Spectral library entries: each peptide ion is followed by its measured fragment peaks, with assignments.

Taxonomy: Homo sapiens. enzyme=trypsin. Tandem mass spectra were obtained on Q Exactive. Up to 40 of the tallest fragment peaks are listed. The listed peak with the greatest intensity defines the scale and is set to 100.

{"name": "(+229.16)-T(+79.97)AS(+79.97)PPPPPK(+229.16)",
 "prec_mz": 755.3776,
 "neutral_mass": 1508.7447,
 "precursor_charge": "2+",
 "mz": [110.071, 158.092, 167.081, 175.119, 175.156, 176.159, 188.159, 195.076, 195.113, 221.103, 230.170, 248.180, 249.098, 272.171, 287.191, 299.191, 303.222, 313.207, 331.217, 347.170, 370.228, 375.165, 376.275, 384.244, 411.183, 416.261, 433.297, 453.265, 471.275, 473.327, 550.319, 551.242, 570.380, 642.353, 657.402, 666.405, 667.432, 709.398, 764.485, 861.537],
 "rel_int": [41, 8, 12, 19, 26, 58, 19, 7, 10, 9, 100, 9, 12, 7, 7, 7, 7, 35, 11, 7, 13, 6, 38, 12, 6, 6, 6, 42, 33, 34, 7, 34, 67, 11, 9, 15, 73, 23, 36, 8],
 "ann": ["", "", "", "", "", "", "", "", "", "", "intact tag", "", "", "", "", "", "", "", "", "", "", "", "y1", "b2-H3PO4", "b1", "", "", "", "", "y2", "", "b3-H3PO4", "y3", "", "", "", "y4", "", "y5", "y6"]}
Estimated probability: 0.99

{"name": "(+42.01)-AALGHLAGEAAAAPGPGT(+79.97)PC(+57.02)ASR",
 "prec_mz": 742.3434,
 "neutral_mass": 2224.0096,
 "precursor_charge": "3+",
 "mz": [110.071, 120.080, 155.081, 167.092, 175.119, 230.170, 238.118, 240.097, 280.165, 298.175, 308.171, 337.157, 355.197, 371.239, 376.275, 392.192, 432.228, 464.260, 492.255, 565.271, 590.270, 605.339, 660.337, 673.308, 676.377, 688.388, 730.329, 733.398, 785.438, 789.380, 803.450, 827.380, 862.439, 884.401, 918.422, 933.474, 981.455, 999.467, 1004.516, 1131.535],
 "rel_int": [83, 12, 25, 13, 27, 28, 25, 18, 14, 18, 15, 20, 12, 20, 24, 19, 29, 25, 75, 12, 100, 52, 21, 13, 42, 11, 22, 17, 44, 18, 14, 18, 67, 24, 41, 35, 46, 26, 12, 24],
 "ann": ["imm H", "", "int PG", "", "y1", "", "", "", "b3-H2O", "b3", "int LGH", "y6-H3PO4++", "b4", "", "", "", "", "a5", "b5", "", "y5", "b6", "", "y6-H3PO4", "b7", "", "y7-H3PO4", "b8", "", "", "", "y8-H3PO4", "b9", "y9-H3PO4", "", "b10", "y10-H3PO4", "", "b11", ""]}
Estimated probability: 0.99

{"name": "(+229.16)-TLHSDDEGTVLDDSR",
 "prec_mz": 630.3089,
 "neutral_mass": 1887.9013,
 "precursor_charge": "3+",
 "mz": [110.071, 121.028, 136.075, 138.055, 158.092, 167.033, 175.119, 185.055, 197.044, 203.066, 230.170, 235.118, 245.124, 262.150, 274.091, 277.186, 287.191, 291.183, 303.222, 318.092, 331.217, 343.254, 377.177, 383.207, 392.212, 416.306, 426.290, 440.721, 444.301, 449.726, 472.295, 492.204, 514.246, 553.365, 581.360, 605.287, 704.355, 862.423, 898.441, 924.533],
 "rel_int": [100, 13, 14, 6, 14, 6, 22, 6, 6, 8, 28, 7, 9, 87, 13, 8, 6, 17, 6, 6, 35, 10, 20, 6, 15, 16, 7, 14, 87, 20, 11, 8, 6, 9, 15, 16, 12, 11, 6, 13],
 "ann": ["imm H", "", "", "", "y1-NH3", "", "y1", "int SD-H2O", "", "int SD", "intact tag", "", "y2-NH3", "y2", "", "", "", "b3++", "a1", "int SDD", "b1", "", "y3", "b5-H2O++", "b5++", "a2", "b2-H2O", "b6-H2O++", "b2", "b6++", "", "y4", "b7++", "a3", "b3", "y5", "y6", "y8", "b6", ""]}
Estimated probability: 0.99